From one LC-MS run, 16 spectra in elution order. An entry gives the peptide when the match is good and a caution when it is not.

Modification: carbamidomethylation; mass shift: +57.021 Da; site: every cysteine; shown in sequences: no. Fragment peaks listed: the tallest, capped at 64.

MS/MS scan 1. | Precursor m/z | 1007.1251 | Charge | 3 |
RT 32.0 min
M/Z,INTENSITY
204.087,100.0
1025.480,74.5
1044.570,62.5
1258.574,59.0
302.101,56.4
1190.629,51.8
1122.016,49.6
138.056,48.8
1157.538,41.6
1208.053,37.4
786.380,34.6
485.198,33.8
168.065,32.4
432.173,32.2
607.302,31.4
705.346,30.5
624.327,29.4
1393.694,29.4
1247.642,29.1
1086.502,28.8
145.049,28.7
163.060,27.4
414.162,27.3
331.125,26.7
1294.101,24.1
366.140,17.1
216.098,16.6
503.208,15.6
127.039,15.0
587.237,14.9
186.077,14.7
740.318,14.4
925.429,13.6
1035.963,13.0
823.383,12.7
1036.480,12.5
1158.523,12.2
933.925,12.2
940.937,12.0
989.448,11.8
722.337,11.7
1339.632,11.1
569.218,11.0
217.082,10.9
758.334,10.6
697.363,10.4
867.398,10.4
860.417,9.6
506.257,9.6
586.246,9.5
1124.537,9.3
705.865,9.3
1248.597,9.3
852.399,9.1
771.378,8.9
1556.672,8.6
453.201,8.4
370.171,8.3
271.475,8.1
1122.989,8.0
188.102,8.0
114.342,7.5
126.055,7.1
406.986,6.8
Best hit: TDNTATTAATGDNTKTDNTVTTTDTGNSTK picked at isotope +1, probability 99%
Peak labels: int NT-CO (188.102), int NT (216.098), b2 (217.082), b3 (331.125), b4-H2O (414.162), b4 (432.173), b5-H2O (485.198), b5 (503.208), y5 (506.257), b6-H2O (586.246), b6-NH3 (587.237), y6 (607.302), y7 (722.337), b8-H2O (758.334), y8 (823.383), y18-H2O++ (940.937), y10 (1025.480), y20++ (1035.963), y21++ (1086.502), y22++ (1122.016), y11 (1124.537), y23++ (1157.538), y24++ (1208.053), y25++ (1258.574), y26++ (1294.101), y13 (1339.632)

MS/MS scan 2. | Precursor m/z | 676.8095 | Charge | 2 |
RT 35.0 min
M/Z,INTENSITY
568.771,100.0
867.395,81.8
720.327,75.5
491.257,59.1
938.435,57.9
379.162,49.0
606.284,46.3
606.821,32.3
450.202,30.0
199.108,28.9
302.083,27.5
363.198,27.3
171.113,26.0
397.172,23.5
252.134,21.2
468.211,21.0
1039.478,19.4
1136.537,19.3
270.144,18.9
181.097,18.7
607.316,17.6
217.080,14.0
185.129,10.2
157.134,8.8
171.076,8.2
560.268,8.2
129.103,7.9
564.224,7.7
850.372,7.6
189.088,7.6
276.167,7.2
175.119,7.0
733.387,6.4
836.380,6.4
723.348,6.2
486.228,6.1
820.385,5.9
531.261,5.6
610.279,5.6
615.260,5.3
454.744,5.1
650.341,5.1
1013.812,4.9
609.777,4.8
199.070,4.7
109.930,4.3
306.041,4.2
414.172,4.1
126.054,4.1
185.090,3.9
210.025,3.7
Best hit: ESPTAFNN(+0.98)QSTR, probability 99%
Peak labels: int PT-CO (171.113), y1 (175.119), int PT-H2O (181.097), int SP (185.090), a2 (189.088), b2-H2O (199.070), int PT (199.108), b2 (217.080), int PTA-H2O (252.134), int PTA (270.144), y2 (276.167), y3 (363.198), b4-H2O (397.172), b5-H2O (468.211), y4 (491.257), y10++ (568.771), y5 (606.284), y6 (720.327), y7-NH3 (850.372), y7 (867.395), y8 (938.435), y9 (1039.478), y10 (1136.537)

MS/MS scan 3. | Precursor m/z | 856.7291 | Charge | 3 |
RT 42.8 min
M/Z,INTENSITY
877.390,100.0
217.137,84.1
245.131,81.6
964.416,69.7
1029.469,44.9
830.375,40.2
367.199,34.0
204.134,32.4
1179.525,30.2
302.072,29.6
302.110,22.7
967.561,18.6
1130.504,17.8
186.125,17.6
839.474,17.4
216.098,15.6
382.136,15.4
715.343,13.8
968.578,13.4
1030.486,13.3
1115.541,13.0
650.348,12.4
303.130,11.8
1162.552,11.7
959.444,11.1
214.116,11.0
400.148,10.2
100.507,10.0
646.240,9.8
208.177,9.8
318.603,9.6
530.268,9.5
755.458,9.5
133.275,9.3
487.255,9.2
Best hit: MIIEGDQKEATTASQSPETNDSSK picked at isotope +1, probability 90%
Peak labels: int SQ (216.098), a2 (217.137), b2 (245.131), int SQS (303.130), b4 (487.255), y8 (877.390), y9 (964.416), b10 (1115.541), y11 (1179.525)

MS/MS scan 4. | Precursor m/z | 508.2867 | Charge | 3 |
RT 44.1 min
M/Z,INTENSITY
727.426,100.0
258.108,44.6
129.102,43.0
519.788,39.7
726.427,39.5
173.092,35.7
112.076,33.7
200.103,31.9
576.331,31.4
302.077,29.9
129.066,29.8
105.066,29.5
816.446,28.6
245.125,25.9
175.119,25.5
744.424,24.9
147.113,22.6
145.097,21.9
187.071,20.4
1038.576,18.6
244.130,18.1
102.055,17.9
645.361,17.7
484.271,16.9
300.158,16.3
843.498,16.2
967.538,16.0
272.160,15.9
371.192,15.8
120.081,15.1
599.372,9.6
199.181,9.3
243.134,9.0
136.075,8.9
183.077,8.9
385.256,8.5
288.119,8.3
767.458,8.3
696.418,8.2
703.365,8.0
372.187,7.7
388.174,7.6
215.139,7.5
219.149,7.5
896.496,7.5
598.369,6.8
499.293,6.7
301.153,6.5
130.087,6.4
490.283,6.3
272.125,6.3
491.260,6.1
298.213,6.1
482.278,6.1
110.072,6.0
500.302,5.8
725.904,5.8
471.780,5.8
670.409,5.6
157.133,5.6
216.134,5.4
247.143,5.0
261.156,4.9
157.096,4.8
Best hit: AGELIAAEAGHNLKK picked at isotope +1, probability 99%
Peak labels: imm E (102.055), imm H (110.072), b2 (129.066), y1-H2O (129.102), y1-NH3 (130.087), y1 (147.113), b3 (258.108), int AAE (272.125), int LIA (298.213), int GEL (300.158), b4 (371.192), b5 (484.271), y10++ (519.788), y11++ (576.331), y6 (696.418), y14++ (725.904), y7 (767.458), y8 (896.496), y9 (967.538), y10 (1038.576)

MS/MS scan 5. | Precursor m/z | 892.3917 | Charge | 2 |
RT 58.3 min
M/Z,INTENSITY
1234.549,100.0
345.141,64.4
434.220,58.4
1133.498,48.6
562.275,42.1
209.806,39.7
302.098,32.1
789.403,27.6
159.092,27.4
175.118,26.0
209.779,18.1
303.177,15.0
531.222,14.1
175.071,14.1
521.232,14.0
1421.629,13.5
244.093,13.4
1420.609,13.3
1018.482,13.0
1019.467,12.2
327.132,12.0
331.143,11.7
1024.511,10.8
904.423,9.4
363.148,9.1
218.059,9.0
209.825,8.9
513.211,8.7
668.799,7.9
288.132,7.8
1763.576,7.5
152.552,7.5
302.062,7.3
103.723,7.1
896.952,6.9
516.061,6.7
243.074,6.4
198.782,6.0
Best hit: SSSTWTDNDNLQMQR picked at isotope +1, probability 99%
Peak labels: imm W (159.092), b2 (175.071), y1 (175.118), b3-H2O (244.093), int TW (288.132), y2 (303.177), b4-H2O (345.141), b4 (363.148), y3 (434.220), b5-H2O (531.222), y4 (562.275), y6 (789.403), y7 (904.423), y8 (1018.482), y9 (1133.498), y10 (1234.549), y11 (1420.609)

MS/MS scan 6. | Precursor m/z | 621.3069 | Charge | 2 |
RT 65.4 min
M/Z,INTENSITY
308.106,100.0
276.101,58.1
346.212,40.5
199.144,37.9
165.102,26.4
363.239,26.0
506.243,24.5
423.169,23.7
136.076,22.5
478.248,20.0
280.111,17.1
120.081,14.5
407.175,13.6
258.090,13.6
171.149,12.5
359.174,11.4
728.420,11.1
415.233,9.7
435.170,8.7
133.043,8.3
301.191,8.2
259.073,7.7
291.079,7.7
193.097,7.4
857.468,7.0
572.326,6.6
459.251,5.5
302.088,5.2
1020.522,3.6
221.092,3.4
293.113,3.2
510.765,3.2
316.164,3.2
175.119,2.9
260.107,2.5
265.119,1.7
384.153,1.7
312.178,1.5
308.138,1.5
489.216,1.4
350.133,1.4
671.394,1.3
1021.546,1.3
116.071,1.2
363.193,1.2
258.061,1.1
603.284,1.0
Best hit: GYYEGVIFHR picked at isotope +1, probability 98%
Peak labels: imm F (120.081), imm Y (136.076), y1 (175.119), a2 (193.097), b2 (221.092), y2 (312.178), b3 (384.153), y3 (459.251), y8++ (510.765), y4 (572.326), y5 (671.394), y6 (728.420), y7 (857.468), y8 (1020.522)

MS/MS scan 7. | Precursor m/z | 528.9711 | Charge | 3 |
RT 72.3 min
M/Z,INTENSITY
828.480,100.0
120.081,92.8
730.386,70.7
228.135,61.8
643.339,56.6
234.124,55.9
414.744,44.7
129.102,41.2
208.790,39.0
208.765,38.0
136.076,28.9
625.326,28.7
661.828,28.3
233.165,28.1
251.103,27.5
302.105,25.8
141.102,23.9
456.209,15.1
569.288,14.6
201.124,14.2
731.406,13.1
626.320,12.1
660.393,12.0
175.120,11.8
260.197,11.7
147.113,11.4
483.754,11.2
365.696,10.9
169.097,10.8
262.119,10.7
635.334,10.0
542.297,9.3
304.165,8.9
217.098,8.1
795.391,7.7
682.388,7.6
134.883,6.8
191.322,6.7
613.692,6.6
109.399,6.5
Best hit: DLKANTIPASEAILK picked at isotope +1, probability 90%
Peak labels: y1-H2O (129.102), y1 (147.113), a2 (201.124), y2 (260.197), y8++ (414.744), int PASEA (456.209), b5 (542.297), int PASEAI (569.288), b6-H2O (625.326), b6-NH3 (626.320), b6 (643.339), y6 (660.393), y8 (828.480)

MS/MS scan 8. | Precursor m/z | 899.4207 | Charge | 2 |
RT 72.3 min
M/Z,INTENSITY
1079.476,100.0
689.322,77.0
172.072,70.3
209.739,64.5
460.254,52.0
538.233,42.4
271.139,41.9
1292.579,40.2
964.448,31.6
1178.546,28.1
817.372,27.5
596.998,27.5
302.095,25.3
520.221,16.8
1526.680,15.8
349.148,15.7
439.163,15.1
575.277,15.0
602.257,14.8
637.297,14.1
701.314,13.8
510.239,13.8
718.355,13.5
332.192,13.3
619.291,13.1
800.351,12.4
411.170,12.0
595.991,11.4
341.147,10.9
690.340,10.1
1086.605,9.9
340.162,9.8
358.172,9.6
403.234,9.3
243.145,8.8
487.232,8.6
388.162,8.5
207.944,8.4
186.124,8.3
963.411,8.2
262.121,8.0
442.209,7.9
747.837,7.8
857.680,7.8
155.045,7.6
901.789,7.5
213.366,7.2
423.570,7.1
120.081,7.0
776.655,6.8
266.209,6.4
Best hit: GNVSFNVDFQGGN(+0.98)GANAK picked at isotope +1, probability 90%
Peak labels: imm F (120.081), b2-NH3 (155.045), b2 (172.072), a3 (243.145), int FN (262.121), b3 (271.139), y3 (332.192), b4-H2O (340.162), b4-NH3 (341.147), int SFN (349.148), b4 (358.172), y4 (403.234), y5 (460.254), b5-H2O (487.232), y6 (575.277), b6-NH3 (602.257), b6 (619.291), y8 (689.322), b7-NH3 (701.314), b7 (718.355), y9-NH3 (800.351), y9 (817.372), b9-NH3 (963.411), y10 (964.448), y11 (1079.476), y12 (1178.546), y13 (1292.579), y15 (1526.680)

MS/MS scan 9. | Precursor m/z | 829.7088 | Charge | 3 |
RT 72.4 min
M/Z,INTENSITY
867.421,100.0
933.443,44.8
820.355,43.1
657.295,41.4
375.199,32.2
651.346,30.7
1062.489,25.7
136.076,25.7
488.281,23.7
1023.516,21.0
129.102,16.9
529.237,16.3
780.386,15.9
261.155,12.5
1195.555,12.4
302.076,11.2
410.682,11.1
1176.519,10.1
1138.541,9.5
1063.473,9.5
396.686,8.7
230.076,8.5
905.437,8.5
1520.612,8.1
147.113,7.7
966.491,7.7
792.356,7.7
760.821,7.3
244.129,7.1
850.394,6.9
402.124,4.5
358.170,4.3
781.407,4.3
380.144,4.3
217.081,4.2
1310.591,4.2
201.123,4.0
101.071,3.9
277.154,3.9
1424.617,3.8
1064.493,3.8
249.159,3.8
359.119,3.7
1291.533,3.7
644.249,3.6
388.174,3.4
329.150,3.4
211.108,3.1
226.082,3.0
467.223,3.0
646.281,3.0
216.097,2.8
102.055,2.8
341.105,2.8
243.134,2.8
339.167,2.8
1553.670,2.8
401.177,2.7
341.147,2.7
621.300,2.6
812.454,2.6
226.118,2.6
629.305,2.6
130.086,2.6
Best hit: DREQQYLENDGDGVSEYLNNK picked at isotope +1, probability 99%
Peak labels: imm Q (101.071), imm E (102.055), y1-H2O (129.102), y1-NH3 (130.086), imm Y (136.076), y1 (147.113), int SE (217.081), int ND (230.076), int LE (243.134), y2-NH3 (244.129), int YL-CO (249.159), y2 (261.155), int YL (277.154), b5++ (329.150), y3-NH3 (358.170), int END (359.119), y3 (375.199), int SEY (380.144), b3 (401.177), int NDGD (402.124), b6++ (410.682), b7++ (467.223), y4 (488.281), b4 (529.237), b10++ (646.281), y5 (651.346), b5 (657.295), b13++ (760.821), y6 (780.386), b6 (820.355), y7-NH3 (850.394), y7 (867.421), b7 (933.443), y8 (966.491), y9 (1023.516), b8 (1062.489), y10 (1138.541), b9 (1176.519), y11 (1195.555), b10 (1291.533), y12 (1310.591), y13 (1424.617), b13 (1520.612), y14 (1553.670)

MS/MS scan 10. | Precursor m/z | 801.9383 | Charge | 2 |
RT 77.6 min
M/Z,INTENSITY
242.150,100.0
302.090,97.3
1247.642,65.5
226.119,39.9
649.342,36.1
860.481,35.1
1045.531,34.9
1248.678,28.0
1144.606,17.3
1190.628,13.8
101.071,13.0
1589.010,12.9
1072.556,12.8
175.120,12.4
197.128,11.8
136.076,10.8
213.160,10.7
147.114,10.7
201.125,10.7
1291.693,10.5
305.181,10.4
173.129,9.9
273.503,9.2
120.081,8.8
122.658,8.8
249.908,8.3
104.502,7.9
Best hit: AAVIGGCIGTANVLSAK picked at isotope +1, probability 90%
Peak labels: y1 (147.114), y2-NH3 (201.125), b3 (242.150), y3 (305.181), y9 (860.481), y12 (1190.628), y13 (1247.642)

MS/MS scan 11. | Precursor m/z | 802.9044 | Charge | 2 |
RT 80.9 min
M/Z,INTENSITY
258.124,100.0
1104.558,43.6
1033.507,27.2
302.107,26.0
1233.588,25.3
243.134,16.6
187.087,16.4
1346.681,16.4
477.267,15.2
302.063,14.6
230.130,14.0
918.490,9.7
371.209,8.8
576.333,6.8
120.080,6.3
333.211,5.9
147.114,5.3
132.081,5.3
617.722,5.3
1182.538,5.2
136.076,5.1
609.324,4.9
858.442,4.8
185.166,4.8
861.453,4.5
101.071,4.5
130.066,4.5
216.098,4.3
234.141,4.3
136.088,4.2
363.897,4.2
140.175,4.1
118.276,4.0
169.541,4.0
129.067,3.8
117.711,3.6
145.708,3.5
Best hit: AWLEAN(+0.98)GADVVGSVSK picked at isotope +1, probability 90%
Peak labels: int GA-CO (101.071), int GA (129.067), y1 (147.114), a2 (230.130), y2 (234.141), int LE (243.134), b2 (258.124), y3 (333.211), b3 (371.209), y5 (477.267), y6 (576.333), y9 (861.453), y10 (918.490), y11 (1033.507), y12 (1104.558), y13 (1233.588), y14 (1346.681)

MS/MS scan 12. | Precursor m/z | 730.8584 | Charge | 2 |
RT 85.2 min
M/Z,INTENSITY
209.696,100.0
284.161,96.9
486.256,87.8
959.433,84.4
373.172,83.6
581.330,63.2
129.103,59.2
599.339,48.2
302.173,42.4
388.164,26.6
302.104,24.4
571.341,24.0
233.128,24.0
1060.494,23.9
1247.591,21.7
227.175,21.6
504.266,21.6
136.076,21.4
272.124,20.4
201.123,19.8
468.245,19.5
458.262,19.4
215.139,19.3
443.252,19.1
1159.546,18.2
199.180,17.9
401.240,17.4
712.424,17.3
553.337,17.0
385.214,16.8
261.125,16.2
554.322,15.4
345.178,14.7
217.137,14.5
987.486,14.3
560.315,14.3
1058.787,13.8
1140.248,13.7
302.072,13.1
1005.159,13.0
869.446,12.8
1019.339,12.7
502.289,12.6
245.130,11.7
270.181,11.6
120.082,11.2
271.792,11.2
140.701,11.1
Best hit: STIVTPELTMHTM, probability 80%
Peak labels: b3-H2O (284.161), b3 (302.173), y3 (388.164), b4 (401.240), b5 (502.289), b6-H2O (581.330), b6 (599.339), y8 (959.433), y9 (1060.494), y10 (1159.546)

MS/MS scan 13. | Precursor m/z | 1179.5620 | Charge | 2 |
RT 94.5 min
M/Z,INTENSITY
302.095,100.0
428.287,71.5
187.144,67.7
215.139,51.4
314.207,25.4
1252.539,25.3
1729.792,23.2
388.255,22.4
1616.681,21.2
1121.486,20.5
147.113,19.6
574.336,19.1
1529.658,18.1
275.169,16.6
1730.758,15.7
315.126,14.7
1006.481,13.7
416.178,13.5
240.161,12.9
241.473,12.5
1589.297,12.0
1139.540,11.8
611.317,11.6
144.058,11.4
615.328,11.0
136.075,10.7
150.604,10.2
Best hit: IVTNAELSNYMDTSDEWIQK picked at isotope +1, probability 85%
Peak labels: imm Y (136.075), y1 (147.113), y2 (275.169), b3 (314.207), y3 (388.255), int TNAE (416.178), y4 (574.336), y8 (1006.481), y10 (1252.539), y12 (1529.658), y13 (1616.681), y14 (1729.792)

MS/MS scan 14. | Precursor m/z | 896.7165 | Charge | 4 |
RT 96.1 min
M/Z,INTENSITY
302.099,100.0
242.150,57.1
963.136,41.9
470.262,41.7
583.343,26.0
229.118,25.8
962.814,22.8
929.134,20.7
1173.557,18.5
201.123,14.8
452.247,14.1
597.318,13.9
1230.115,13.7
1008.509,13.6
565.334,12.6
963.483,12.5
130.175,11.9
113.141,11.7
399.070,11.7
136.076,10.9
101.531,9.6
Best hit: EVIQLITPGTAIDSSVNEAKENNYLTALHQQGK picked at isotope +2, probability 90%
Peak labels: imm Y (136.076), a2 (201.123), b2 (229.118), int IQ (242.150), b4-H2O (452.247), b4 (470.262), b5-H2O (565.334), b5 (583.343), y5 (597.318), y26+++ (929.134), y27+++ (962.814), y21++ (1173.557), y22++ (1230.115)

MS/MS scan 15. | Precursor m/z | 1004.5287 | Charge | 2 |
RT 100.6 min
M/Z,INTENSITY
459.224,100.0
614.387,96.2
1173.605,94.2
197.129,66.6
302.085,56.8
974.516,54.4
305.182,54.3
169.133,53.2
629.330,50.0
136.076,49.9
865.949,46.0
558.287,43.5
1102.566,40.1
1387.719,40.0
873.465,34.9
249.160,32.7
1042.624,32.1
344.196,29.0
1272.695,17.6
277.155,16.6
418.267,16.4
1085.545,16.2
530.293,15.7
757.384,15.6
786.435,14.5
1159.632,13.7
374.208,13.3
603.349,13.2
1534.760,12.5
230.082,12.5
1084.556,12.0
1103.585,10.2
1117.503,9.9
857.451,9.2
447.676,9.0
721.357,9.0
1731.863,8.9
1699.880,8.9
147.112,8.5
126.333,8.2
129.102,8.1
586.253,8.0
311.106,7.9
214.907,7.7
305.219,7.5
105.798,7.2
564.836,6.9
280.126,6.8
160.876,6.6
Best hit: YLPVFDVAQTSGDPVLSAK picked at isotope +1, probability 99%
Peak labels: y1-H2O (129.102), imm Y (136.076), y1 (147.112), int PV-CO (169.133), int PV (197.129), a2 (249.160), b2 (277.155), y3 (305.182), int PVF (344.196), b3 (374.208), y4 (418.267), int PVFD (459.224), y6 (614.387), int PVFDVA (629.330), y8 (786.435), y17-NH3++ (857.451), y17++ (865.949), y9 (873.465), y10 (974.516), y11-H2O (1084.556), y11-NH3 (1085.545), y11 (1102.566), y12 (1173.605), y13 (1272.695), y14 (1387.719), y15 (1534.760)

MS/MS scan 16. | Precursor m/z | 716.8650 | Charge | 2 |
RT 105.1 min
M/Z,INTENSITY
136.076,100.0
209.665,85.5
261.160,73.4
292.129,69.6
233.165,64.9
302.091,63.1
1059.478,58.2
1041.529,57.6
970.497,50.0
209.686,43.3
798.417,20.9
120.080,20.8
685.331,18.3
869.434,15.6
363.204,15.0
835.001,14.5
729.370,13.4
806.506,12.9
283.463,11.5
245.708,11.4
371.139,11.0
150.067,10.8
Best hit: GAYVATAIAEYFR picked at isotope +1, probability 90%
Peak labels: imm F (120.080), imm Y (136.076), b3 (292.129), y5 (685.331), y6 (798.417), y8 (970.497), y9 (1041.529)

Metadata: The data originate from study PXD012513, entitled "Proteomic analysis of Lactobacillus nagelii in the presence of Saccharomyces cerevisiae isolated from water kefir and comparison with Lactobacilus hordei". Sample details: organism: Liquorilactobacillus hordei; strain: TMW 1.1822; material: whole culture cells; treatment: none (single culture); time: 10 hour; medium: water kefir medium. The sample was digested using trypsin. Setup: Q Exactive HF, HCD.